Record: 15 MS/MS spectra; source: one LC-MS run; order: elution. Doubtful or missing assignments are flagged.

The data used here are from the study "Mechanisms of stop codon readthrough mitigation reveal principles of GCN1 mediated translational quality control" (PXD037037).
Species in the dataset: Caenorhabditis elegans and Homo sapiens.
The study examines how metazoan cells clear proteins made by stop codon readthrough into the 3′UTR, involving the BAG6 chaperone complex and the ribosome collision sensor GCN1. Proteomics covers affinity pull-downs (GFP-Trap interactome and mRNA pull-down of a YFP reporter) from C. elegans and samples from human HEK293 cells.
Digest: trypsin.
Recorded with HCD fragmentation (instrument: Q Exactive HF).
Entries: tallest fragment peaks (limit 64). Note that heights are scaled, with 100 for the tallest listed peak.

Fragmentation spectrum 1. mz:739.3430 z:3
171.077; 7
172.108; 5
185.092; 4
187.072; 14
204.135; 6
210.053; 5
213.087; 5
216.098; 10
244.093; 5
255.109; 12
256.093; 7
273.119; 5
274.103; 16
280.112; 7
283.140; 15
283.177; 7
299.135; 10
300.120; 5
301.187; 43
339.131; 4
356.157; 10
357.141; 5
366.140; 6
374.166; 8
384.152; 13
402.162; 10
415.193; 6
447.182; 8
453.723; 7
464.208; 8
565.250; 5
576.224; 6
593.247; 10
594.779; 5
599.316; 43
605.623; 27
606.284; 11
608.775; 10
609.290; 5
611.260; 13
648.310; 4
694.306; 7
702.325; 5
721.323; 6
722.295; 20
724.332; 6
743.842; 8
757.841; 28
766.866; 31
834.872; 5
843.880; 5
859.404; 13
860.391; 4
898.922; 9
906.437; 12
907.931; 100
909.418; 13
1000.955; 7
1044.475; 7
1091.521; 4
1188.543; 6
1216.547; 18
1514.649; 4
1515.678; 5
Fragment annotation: y(2) = 204.135, y(3) = 301.187, y(6) = 599.316, y(9) = 906.437, y(9)^2+ = 453.723, y(11) = 1091.521, y(15)^2+ = 766.866, y(17)^2+ = 859.404, y(18)^2+ = 907.931, y(20)^2+ = 1000.955, y(21)^2+ = 1044.475, b(3) = 216.098, b(4) = 273.119, b(5) = 402.162, y(3)-H2O = 283.177, y(12)-H2O = 1188.543, y(12)-H2O^2+ = 594.779, y(18)-H2O^2+ = 898.922, b(4)-H2O = 255.109, b(5)-H2O = 384.152, a(5) = 374.166, internal-P(+15.99)G = 171.077, internal-GE = 187.072, internal-SGE-H2O = 256.093, internal-SGE = 274.103, internal-PGQ = 283.140, internal-GQP(+15.99) = 299.135, internal-GQP(+15.99)G = 356.157
Ranking:
* GASGEPGQP(+15.99)GRDGQP(+15.99)GHP(+15.99)GQPGK | favoured
Neutral mass: 2215.007 Da

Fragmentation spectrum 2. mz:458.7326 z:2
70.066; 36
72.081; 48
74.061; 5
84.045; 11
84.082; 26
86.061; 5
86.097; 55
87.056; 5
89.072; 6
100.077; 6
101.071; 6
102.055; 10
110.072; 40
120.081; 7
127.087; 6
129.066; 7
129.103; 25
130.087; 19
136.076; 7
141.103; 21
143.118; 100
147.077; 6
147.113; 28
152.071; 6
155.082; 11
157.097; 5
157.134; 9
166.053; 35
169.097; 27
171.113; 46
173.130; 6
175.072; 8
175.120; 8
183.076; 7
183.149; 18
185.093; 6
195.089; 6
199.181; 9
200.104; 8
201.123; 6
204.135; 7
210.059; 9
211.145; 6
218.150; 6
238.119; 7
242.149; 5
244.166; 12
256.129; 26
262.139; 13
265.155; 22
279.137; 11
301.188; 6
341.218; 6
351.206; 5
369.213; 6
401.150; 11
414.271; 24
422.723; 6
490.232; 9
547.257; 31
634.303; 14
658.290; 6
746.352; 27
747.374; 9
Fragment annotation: y(1) = 147.113, y(2) = 262.139, y(4) = 490.232, y(5) = 547.257, y(7) = 746.352, b(2) = 171.113, b(3) = 242.149, y(1)-H2O = 129.103, y(1)-NH3 = 130.087, y(6)-NH3 = 658.290, a(2) = 143.118, internal-GPMD = 401.150, imm P = 70.066, imm V = 72.081, imm Q-NH3 = 84.045, imm K-NH3 = 84.082, imm Q = 101.071
Ranking:
* AVAQGPMDK | secure
Neutral mass: 915.451 Da
Order taken from the database: A1-V2, P6-M7

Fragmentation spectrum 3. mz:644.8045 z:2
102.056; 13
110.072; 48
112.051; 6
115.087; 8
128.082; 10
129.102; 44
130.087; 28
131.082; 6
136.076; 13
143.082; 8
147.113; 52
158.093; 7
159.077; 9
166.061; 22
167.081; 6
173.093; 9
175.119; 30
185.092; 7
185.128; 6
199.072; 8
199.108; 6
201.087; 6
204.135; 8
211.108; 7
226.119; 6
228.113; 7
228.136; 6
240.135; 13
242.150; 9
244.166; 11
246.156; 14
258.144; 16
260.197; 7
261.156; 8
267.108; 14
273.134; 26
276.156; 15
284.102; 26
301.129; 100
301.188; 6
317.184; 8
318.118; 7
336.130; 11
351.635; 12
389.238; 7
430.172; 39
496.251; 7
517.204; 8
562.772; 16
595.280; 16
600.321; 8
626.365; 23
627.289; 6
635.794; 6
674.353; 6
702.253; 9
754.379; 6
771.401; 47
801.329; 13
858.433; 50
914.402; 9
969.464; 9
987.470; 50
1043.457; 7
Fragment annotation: y(1) = 175.119, y(2) = 246.156, y(6) = 674.353, y(7) = 771.401, y(8) = 858.433, y(9) = 987.470, y(10)^2+ = 562.772, b(2) = 301.129, b(3) = 430.172, b(4) = 517.204, y(1)-NH3 = 158.093, y(7)-NH3 = 754.379, y(9)-H2O = 969.464, a(2) = 273.134, p-NH3^2+ = 635.794, internal-SP-H2O = 167.081, internal-EA-CO = 173.093, internal-SP = 185.092, internal-PT = 199.108, internal-EA = 201.087, internal-HE = 267.108, imm E = 102.056, imm H = 110.072, imm Y = 136.076
Ranking:
* YHESPPTTEAR as its M+1 isotope | secure
Neutral mass: 1287.594 Da (M+1 peak)
Order taken from the database: P6-E9

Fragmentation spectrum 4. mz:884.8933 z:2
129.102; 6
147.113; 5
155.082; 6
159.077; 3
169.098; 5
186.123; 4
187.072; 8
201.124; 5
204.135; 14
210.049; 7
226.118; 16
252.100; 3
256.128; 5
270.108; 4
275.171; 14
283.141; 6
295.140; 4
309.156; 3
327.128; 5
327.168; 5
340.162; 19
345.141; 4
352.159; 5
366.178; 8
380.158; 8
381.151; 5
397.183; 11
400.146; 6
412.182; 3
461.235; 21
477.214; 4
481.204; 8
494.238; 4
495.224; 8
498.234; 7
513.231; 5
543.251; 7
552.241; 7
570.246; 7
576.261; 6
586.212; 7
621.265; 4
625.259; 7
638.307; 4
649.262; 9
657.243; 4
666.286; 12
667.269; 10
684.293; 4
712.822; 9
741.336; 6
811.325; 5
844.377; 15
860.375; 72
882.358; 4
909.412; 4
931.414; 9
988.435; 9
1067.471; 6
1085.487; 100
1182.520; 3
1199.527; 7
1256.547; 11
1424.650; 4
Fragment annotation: y(1) = 147.113, y(2) = 204.135, y(3) = 275.171, y(5) = 461.235, y(6) = 576.261, y(9) = 860.375, y(10) = 931.414, y(11) = 988.435, y(12) = 1085.487, y(12)^2+ = 543.251, y(13) = 1199.527, y(14) = 1256.547, y(16) = 1424.650, y(16)^2+ = 712.822, y(17)^2+ = 741.336, b(2) = 187.072, b(4) = 345.141, b(6) = 513.231, b(7) = 570.246, b(8) = 684.293, b(11) = 909.412, y(1)-H2O = 129.102, y(2)-H2O = 186.123, y(12)-H2O = 1067.471, y(13)-NH3 = 1182.520, b(3)-H2O = 270.108, b(4)-H2O = 327.128, b(6)-H2O = 495.224, b(7)-H2O = 552.241, b(8)-H2O = 666.286, b(8)-NH3 = 667.269, a(2) = 159.077, internal-GP = 155.082, internal-PA = 169.098, internal-GPA = 226.118, internal-TGP = 256.128, internal-GPAG = 283.141, internal-TGPA = 327.168, internal-PAGN = 340.162, internal-P(+15.99)GND = 400.146, internal-PAGNPG = 494.238, internal-P(+15.99)GNDGE = 586.212
Ranking:
* GETGPAGNPGAP(+15.99)GNDGEAGK | favoured
Neutral mass: 1767.772 Da

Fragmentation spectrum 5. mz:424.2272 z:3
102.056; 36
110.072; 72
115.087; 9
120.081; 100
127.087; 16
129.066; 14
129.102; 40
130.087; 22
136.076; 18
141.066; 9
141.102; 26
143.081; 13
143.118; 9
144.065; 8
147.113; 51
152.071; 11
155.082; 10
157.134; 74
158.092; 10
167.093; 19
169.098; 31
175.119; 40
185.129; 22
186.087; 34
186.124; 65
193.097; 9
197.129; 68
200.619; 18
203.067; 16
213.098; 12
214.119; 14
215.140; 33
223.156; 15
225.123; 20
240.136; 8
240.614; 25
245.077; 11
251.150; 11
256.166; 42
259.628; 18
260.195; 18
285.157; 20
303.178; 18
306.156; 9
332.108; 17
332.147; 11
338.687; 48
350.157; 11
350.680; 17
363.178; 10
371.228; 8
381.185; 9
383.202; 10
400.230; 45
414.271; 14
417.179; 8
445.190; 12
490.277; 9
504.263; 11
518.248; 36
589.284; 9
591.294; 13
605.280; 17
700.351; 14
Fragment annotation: y(1) = 213.098, y(2) = 350.157, y(4) = 518.248, y(4)^2+ = 259.628, y(5) = 589.284, b(2) = 185.129, b(3) = 256.166, y(2)-H2O = 332.147, a(2) = 157.134, internal-AAA = 214.119, internal-AAP = 240.136, internal-ANV = 285.157, internal-PAH = 306.156, imm H = 110.072
Ranking:
* AIANVAAAAPAHH(+57.02) | favoured
Neutral mass: 1269.660 Da

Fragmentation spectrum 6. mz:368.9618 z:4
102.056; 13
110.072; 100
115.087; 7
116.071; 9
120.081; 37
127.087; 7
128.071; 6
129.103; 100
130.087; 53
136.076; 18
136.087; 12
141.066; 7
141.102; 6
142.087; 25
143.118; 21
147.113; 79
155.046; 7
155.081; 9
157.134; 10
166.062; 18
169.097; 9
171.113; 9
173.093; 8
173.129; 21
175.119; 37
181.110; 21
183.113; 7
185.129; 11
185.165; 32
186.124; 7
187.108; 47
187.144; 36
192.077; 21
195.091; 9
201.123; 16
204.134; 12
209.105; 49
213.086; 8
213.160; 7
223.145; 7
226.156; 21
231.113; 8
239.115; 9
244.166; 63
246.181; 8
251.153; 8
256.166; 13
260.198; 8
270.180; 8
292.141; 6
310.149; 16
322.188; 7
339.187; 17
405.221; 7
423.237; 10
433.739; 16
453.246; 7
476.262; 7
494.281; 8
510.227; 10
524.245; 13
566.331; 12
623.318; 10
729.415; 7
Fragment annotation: y(1) = 147.113, y(2) = 244.166, y(6) = 729.415, y(7)^2+ = 433.739, b(2) = 209.105, b(3) = 310.149, b(4) = 423.237, b(5) = 494.281, y(1)-H2O = 129.103, y(1)-NH3 = 130.087, y(2)-H2O = 226.156, b(3)-H2O = 292.141, b(4)-H2O = 405.221, b(5)-H2O = 476.262, a(2) = 181.110, internal-ALH = 322.188, imm E = 102.056, imm H = 110.072
Ranking:
* AHTLALHGEK(+58.01)LPK | favoured
Neutral mass: 1471.818 Da

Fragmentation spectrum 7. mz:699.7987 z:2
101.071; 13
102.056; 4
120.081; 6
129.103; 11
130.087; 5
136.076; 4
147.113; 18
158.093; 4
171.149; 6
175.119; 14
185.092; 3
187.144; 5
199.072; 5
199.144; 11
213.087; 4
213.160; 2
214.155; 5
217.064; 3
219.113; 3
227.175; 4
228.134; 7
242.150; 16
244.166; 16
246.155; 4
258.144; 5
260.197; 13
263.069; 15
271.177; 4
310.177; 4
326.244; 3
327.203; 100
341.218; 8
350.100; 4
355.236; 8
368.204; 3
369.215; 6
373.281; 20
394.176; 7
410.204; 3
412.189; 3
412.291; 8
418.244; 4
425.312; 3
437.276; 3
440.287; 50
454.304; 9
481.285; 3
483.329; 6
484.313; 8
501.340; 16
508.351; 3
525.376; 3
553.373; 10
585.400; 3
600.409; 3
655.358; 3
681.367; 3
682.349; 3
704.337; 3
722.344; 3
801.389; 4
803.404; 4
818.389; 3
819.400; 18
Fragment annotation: y(1) = 175.119, y(2) = 246.155, y(6) = 722.344, y(7) = 819.400, y(7)^2+ = 410.204, b(2) = 263.069, b(3) = 350.100, y(1)-NH3 = 158.093, y(6)-H2O = 704.337, y(7)-H2O = 801.389, b(2)-CH4SO = 199.072, imm E = 102.056, imm F = 120.081
Ranking:
* M(+15.99)DSTEPP(+15.99)FSEAR | outside chance
Neutral mass: 1397.583 Da

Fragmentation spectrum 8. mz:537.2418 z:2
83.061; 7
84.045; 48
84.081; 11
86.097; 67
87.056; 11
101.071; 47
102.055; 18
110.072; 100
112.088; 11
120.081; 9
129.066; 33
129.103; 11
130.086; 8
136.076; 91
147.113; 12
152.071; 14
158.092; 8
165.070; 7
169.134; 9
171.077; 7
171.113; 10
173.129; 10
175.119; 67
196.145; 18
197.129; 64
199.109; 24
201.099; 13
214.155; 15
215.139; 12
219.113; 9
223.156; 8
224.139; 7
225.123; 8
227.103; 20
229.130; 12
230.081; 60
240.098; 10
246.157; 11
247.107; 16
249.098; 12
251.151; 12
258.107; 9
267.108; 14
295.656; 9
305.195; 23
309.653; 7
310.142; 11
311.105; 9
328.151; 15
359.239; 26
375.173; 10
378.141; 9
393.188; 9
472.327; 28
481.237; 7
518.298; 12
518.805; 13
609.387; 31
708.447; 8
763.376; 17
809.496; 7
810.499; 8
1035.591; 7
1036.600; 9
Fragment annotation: nothing assigned
Ranking: not identified
Neutral mass: 1072.469 Da

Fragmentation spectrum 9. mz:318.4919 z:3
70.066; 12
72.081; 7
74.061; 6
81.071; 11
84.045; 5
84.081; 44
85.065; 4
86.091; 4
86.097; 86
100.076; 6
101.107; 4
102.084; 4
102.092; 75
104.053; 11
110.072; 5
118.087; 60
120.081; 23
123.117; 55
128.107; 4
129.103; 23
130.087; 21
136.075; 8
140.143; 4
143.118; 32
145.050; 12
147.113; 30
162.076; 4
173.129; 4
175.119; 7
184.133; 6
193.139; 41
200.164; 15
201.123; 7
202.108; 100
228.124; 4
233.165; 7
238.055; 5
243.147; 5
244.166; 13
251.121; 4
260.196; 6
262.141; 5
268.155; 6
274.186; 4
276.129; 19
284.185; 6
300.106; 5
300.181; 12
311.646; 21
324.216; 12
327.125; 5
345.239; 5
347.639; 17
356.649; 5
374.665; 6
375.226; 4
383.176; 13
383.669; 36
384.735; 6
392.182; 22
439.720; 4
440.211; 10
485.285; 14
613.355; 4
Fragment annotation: y(1) = 147.113, y(1)^2+ = 74.061, y(2) = 260.196, y(3) = 375.226, y(6)^2+ = 392.182, y(1)-H2O = 129.103, y(1)-NH3 = 130.087, y(5)-NH3^2+ = 327.125, y(6)-H2O^2+ = 383.176, y(6)-NH3^2+ = 383.669, y(7)-H2O^2+ = 439.720, y(7)-NH3^2+ = 440.211, a(2) = 143.118, imm Q-NH3 = 84.045, imm K-NH3 = 84.081, imm L/I = 86.097, imm K = 101.107
Ranking:
* GLIQEDLK and a calcium ion in place of two protons (+37.947 Da), position not fixed by the fragments | probable
Neutral mass: 952.454 Da

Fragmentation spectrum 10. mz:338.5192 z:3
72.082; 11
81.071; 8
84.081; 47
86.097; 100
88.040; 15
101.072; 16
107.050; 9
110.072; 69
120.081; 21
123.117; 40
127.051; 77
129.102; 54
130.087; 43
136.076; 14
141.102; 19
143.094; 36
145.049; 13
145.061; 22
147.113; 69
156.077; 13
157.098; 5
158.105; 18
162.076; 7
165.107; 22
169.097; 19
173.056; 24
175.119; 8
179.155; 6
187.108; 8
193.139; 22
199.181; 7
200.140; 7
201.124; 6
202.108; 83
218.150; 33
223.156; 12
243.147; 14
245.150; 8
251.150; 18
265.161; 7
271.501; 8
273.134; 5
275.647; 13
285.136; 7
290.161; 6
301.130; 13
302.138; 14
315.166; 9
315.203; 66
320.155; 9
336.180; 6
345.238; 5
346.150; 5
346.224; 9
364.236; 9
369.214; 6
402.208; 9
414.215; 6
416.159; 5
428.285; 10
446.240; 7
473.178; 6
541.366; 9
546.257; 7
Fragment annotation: y(1) = 147.113, y(2) = 218.150, y(3) = 315.203, y(3)^2+ = 158.105, y(4) = 428.285, y(5) = 541.366, b(2) = 173.056, b(4) = 473.178, y(1)-H2O = 129.102, y(1)-NH3 = 130.087, y(2)-H2O = 200.140, y(2)-NH3 = 201.124, a(2) = 145.061, internal-FH(+15.99)L = 414.215, internal-DFH(+15.99) = 416.159, imm K-NH3 = 84.081, imm L/I = 86.097, imm D = 88.040, imm H = 110.072, imm F = 120.081
Ranking:
* GDFH(+15.99)LLPAK | favoured
Neutral mass: 1012.536 Da

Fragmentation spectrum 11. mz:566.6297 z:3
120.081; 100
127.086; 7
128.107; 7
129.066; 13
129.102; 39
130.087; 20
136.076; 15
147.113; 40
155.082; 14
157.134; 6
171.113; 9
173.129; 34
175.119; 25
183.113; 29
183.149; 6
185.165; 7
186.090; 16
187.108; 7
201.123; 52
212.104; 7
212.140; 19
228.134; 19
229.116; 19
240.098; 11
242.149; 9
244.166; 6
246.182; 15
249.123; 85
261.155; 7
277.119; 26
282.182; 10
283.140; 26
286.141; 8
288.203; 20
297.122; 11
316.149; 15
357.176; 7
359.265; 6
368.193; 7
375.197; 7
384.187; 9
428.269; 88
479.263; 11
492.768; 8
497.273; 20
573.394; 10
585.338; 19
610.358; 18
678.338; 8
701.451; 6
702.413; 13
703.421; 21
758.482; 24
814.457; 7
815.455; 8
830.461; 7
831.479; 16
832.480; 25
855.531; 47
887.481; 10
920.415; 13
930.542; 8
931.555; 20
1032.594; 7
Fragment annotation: y(1) = 147.113, y(2) = 261.155, y(3) = 375.197, y(5) = 585.338, y(12)^2+ = 678.338, b(2) = 229.116, y(1)-H2O = 129.102, y(1)-NH3 = 130.087, a(2) = 201.123, imm Y = 136.076
Ranking:
* LDIGAVYNHEPINNK as its M+1 isotope | probable
Neutral mass: 1696.867 Da (M+1 peak)
Order taken from the database: L1-D2, G4-E10, P11-I12

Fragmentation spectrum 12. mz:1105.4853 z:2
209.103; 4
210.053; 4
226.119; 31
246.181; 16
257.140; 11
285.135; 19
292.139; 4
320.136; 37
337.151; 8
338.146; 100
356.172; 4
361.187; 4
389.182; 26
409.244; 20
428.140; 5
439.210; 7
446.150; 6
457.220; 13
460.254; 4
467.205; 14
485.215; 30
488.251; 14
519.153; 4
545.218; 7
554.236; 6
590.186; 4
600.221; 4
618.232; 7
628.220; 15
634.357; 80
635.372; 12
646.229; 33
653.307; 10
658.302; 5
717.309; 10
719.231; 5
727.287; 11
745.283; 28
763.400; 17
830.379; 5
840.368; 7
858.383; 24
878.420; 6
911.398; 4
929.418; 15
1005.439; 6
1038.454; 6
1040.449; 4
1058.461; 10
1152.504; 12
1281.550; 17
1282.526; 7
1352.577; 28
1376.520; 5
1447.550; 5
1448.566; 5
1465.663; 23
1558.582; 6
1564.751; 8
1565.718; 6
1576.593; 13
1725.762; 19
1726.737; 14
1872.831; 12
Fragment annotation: nothing assigned
Ranking: no confident match
Neutral mass: 2208.956 Da

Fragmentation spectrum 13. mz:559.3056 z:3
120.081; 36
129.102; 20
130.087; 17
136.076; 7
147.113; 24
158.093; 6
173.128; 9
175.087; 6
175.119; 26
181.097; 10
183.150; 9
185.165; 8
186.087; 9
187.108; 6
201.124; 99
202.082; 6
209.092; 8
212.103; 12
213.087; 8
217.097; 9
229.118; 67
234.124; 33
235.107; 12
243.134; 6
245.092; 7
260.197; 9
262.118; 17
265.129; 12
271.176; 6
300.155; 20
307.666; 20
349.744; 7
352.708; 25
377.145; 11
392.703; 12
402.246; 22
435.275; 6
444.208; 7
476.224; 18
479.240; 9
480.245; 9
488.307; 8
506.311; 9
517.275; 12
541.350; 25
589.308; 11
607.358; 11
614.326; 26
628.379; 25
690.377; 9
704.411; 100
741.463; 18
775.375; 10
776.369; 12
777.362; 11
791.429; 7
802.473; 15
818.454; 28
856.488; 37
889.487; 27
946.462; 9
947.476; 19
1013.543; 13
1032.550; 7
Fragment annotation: y(1) = 147.113, y(2) = 260.197, y(4) = 488.307, y(7) = 802.473, b(2) = 265.129, b(4) = 476.224, b(5) = 589.308, b(7) = 775.375, y(1)-H2O = 129.102, y(1)-NH3 = 130.087
Ranking:
* (+26.02)-THPNIEGVSNLEVIK | uncertain
Neutral mass: 1674.895 Da

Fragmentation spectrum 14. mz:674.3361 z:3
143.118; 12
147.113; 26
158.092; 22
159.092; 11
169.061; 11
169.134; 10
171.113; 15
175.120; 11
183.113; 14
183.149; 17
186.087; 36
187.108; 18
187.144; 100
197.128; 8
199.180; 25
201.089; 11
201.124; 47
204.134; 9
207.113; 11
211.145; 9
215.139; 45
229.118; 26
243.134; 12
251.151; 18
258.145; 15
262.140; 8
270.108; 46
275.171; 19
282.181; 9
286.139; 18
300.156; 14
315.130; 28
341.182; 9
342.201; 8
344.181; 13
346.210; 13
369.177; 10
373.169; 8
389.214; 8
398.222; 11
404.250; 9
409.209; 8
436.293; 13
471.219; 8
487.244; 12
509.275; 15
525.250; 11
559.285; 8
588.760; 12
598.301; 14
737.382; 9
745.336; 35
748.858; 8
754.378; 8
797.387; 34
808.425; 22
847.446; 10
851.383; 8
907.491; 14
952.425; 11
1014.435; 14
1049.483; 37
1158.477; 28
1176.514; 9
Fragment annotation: y(1) = 147.113, y(2) = 275.171, y(3) = 346.210, y(4) = 509.275, y(6) = 737.382, y(7) = 808.425, y(8) = 907.491, b(2) = 251.151, b(3) = 398.222, b(5) = 598.301, b(6) = 745.336, b(6)^2+ = 373.169, b(9) = 1014.435, y(2)-NH3 = 258.145, internal-PGD = 270.108, internal-VAE = 300.156, internal-PGDV = 369.177
Ranking:
* LHFAEM(+15.99)PGDVVAEVYAQK as its M+1 isotope | secure
Neutral mass: 2019.986 Da (M+1 peak)
Order taken from the database: L1-H2, A4-E5, P7-D9, E13-V14

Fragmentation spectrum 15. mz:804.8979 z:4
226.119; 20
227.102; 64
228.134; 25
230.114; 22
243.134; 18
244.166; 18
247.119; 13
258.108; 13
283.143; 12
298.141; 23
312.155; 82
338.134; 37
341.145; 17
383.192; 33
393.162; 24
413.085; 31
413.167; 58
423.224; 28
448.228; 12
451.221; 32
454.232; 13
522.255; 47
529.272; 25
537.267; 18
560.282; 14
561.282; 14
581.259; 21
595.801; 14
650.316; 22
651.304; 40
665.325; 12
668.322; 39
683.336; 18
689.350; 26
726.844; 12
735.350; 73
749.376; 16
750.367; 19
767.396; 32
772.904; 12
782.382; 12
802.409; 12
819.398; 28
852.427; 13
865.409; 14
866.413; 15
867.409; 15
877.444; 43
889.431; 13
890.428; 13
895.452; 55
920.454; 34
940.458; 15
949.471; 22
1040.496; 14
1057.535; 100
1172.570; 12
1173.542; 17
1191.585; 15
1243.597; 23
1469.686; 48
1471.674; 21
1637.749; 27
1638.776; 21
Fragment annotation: y(3) = 423.224, y(4) = 560.282, y(6) = 802.409, y(7) = 889.431, y(9) = 1057.535, y(9)^2+ = 529.272, y(10) = 1172.570, y(11) = 1243.597, y(13) = 1469.686, y(13)^2+ = 735.350, y(15)^2+ = 819.398, b(2) = 226.119, b(6) = 668.322, b(7) = 767.396, b(8) = 895.452, y(9)-NH3 = 1040.496, y(13)-NH3^2+ = 726.844, b(3)-NH3 = 338.134, b(4)-NH3 = 451.221, b(5)-NH3 = 522.255, b(6)-H2O = 650.316, b(6)-NH3 = 651.304, b(7)-H2O = 749.376, b(7)-NH3 = 750.367, b(8)-H2O = 877.444, internal-PE = 227.102, internal-VQ = 228.134, internal-TQ = 230.114, internal-EL = 243.134, internal-DAA = 258.108, internal-APE = 298.141, internal-PVD = 312.155, internal-PVDA = 383.192, internal-PEAD = 413.167, internal-EVQP = 454.232, internal-PAPEAD = 581.259, y(4) isotope = 561.282, y(7) isotope = 890.428
Ranking:
* QPELAEVQPVDAATQPAPEADPASIEHFEK as its M+2 isotope | probable
Neutral mass: 3215.562 Da (M+2 peak)
Order taken from the database: Q1-P2, E3-E6, P9-Q15, P16-A17, P18-E19, P22-A23, I25-E26, F28-K30